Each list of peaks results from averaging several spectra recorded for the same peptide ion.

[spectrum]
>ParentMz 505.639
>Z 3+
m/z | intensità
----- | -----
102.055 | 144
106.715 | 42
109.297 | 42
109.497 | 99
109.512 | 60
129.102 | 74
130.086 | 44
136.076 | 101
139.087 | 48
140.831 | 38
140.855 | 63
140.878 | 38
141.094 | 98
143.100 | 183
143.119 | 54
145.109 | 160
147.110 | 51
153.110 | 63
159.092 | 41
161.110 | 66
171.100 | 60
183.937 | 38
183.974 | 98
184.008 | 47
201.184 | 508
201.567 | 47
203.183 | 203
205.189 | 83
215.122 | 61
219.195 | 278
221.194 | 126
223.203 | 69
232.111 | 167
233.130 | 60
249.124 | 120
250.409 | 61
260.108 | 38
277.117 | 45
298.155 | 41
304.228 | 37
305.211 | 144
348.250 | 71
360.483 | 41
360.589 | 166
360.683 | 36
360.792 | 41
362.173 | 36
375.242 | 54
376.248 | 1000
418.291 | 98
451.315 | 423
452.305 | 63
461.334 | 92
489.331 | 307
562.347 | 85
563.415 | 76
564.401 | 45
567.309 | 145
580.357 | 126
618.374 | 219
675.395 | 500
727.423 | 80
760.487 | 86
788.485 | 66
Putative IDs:
  (+304.21)-AIEGIFEK(+304.21), confident
Mods: an iTRAQ 8-plex tag on the N-terminus and an iTRAQ 8-plex tag on K8; Molecular formula: C56[13C]14H115N15[15N]2O19; Stretches of unproven order: none
Assigned peaks:
ion	m/z
imm. E	102.055
cleaved tag	305.211
a1	348.250
b1	376.248
y1	451.315
a2	461.334
b2	489.331
y2-H2O	562.347
y2	580.357
b3	618.374
b4	675.395
y3	727.423
a5	760.487
b5	788.485

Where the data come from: The sample was obtained from Arabidopsis thaliana. How were the ions fragmented? By HCD.